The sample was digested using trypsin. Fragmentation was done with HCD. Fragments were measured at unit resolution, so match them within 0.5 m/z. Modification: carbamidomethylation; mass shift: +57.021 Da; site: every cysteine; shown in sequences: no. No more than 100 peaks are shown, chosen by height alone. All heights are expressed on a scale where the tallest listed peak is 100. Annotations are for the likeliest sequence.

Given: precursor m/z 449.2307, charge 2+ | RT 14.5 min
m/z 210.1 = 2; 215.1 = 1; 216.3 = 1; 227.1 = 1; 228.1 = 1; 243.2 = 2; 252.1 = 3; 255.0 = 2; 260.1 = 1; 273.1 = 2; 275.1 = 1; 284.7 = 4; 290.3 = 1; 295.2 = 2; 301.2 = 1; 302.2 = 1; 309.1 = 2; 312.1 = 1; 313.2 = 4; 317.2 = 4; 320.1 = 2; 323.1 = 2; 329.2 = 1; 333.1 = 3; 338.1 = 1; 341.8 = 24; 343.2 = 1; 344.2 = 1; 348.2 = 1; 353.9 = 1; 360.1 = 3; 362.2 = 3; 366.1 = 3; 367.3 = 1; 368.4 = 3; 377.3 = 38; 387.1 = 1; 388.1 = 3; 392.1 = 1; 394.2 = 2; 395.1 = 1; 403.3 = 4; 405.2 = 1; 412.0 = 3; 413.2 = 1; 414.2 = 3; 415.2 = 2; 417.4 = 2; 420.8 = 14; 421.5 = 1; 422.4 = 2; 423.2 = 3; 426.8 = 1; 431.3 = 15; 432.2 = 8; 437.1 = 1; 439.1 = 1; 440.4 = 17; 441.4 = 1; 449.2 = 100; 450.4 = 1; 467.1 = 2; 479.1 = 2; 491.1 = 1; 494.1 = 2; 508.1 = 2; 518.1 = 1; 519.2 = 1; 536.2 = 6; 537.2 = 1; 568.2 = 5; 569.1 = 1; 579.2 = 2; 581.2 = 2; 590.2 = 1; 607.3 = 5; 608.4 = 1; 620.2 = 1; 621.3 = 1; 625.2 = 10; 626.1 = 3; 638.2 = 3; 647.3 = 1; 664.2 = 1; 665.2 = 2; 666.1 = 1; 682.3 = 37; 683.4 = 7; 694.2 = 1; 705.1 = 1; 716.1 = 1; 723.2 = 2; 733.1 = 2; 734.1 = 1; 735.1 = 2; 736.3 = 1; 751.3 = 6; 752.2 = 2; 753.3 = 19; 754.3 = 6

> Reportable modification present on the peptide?
The answer is no.

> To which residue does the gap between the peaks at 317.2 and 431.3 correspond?
Gap of 114.1 observed, consistent with residue mass 114.0 for asparagine (N).

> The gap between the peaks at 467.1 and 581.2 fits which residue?
Taking the difference yields 114.1, in agreement with asparagine (N), residue mass 114.0.

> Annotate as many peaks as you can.
377.3 y8++, 682.3 y7, 341.8 y7++, 753.3 y8, 440.4 p-H2O++, 431.3 y4, 420.8 y9++, 625.2 y6, 683.4 y7 isotope, 754.3 y8 isotope, 751.3 b9, 568.2 y5, 313.2 y6++, 317.2 y3, 284.7 y5++, 638.2 b8, 626.1 y6 isotope, 273.1 b4, 581.2 b7, 467.1 b6, 752.2 b9 isotope, 260.1 y2, 620.2 b8-H2O, 312.1 b5-H2O, 569.1 y5 isotope

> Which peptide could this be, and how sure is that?
GSAGGHNGIK
Confidence: 99%
Also possible: none close